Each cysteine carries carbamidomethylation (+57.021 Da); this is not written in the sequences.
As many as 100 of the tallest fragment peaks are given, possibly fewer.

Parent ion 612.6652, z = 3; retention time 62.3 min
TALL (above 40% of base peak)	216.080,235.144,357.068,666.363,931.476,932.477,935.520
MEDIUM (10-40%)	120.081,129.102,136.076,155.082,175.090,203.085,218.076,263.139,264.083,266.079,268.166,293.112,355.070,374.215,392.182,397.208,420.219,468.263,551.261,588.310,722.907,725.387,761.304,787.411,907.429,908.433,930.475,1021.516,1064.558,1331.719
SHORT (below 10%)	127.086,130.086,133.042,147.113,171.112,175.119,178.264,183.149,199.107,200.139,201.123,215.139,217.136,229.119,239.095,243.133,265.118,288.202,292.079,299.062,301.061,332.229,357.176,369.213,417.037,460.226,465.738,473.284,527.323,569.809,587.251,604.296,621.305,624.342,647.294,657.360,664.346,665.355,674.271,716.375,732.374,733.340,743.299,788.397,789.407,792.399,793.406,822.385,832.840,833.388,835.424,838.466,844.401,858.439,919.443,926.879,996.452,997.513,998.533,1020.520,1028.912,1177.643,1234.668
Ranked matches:
#1 VYEIPGLEPITYEGKK: 99%
Mods: none
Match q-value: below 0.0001
From protein: Large ribosomal subunit protein mL37 (Mrpl37, Q921S7)
Location: 49-64
Organism: Mus musculus
Explained peaks:
| m/z | ion |
|---|---|
| 129.102 | y(1)-H2O |
| 130.086 | y(1)-NH3 |
| 136.076 | imm Y |
| 147.113 | y(1) |
| 235.144 | a(2) |
| 263.139 | b(2) |
| 268.166 | internal IPG |
| 332.229 | y(3) |
| 392.182 | b(3) |
| 397.208 | internal EIPG |
| 468.263 | y(8)++ |
| 604.296 | internal PITYE |
| 657.360 | y(12)-H2O++ |
| 666.363 | y(12)++ |
| 722.907 | y(13)++ |
| 725.387 | y(6) |
| 838.466 | y(7) |
| 935.520 | y(8) |
| 1064.558 | y(9) |
| 1177.643 | y(10) |
| 1234.668 | y(11) |
| 1331.719 | y(12) |
Another precursor seems to contribute: AMLDQLMGTSR (2+, m/z 611.80): y(1) 175.119, b(2) 203.085, y(4) 420.219, y(5) 551.261, y(6) 664.346, y(7) 792.399, y(8) 907.429, y(9) 1020.520

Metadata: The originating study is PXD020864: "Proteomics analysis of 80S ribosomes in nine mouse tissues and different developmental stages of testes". Origin (species): Mus musculus. Sample details: material: kidney; time: adult; extract: 80S ribosome (monosome) proteins. The protease used was trypsin. Recorded with HCD fragmentation (instrument: Orbitrap Fusion Lumos).